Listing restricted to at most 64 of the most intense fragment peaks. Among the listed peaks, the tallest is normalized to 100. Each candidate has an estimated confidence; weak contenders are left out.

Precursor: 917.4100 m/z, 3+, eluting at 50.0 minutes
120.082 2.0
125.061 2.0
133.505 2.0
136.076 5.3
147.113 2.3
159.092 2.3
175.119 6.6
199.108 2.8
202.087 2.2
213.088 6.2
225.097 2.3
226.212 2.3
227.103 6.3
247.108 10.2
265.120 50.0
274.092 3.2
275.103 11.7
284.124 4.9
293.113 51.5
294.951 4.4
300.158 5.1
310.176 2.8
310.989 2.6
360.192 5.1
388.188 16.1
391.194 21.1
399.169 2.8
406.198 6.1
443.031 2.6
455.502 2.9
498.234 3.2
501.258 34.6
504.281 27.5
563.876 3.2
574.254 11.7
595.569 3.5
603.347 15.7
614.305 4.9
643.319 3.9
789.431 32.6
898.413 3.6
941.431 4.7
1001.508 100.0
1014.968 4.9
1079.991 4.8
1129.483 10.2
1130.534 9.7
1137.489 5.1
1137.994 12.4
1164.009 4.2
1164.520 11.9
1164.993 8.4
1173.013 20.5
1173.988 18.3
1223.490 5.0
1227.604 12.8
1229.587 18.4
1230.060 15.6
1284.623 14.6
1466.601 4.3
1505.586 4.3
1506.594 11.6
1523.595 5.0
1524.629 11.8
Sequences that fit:
1. EYIADMFSHEENGPEPDWVLSER [99%]
PTMs: none | Chemical formula: C121H172N30O42S | Monoisotopic mass: 2749.1966 Da | Measured neutral mass: 2749.208 Da | Residues the ladder does not order: E1-Y2, M6-N12, P14-E15, P16-D17, S21-E22
Peaks accounted for: 120.082 is Imm-F | 136.076 is Imm-Y | 159.092 is Imm-W | 175.119 is y1 | 199.108 is int(PE-CO) | 213.088 is int(PD) | 225.097 is int(SH) | 227.103 is int(PE) | 265.120 is a2 | 275.103 is b2-H2O | 284.124 is int(GPE) | 293.113 is b2 | 300.158 is int(IAD) | 388.188 is b3-H2O | 391.194 is y3 | 399.169 is int(PDW) | 406.198 is b3 | 498.234 is int(PDWV) | 501.258 is y8++ | 504.281 is y4 | 574.254 is b5-H2O | 603.347 is y5 | 614.305 is y10++ | 789.431 is y6 | 1001.508 is y8 | 1079.991 is y18++ | 1137.489 is y19++ | 1137.994 is y19++ M+1 | 1164.009 is y20-H2O++ | 1173.013 is y20++ | 1227.604 is y10 | 1284.623 is y11 | 1466.601 is b12 | 1506.594 is b13-NH3

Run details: Origin (species): Homo sapiens. The experiment used HCD for fragmentation.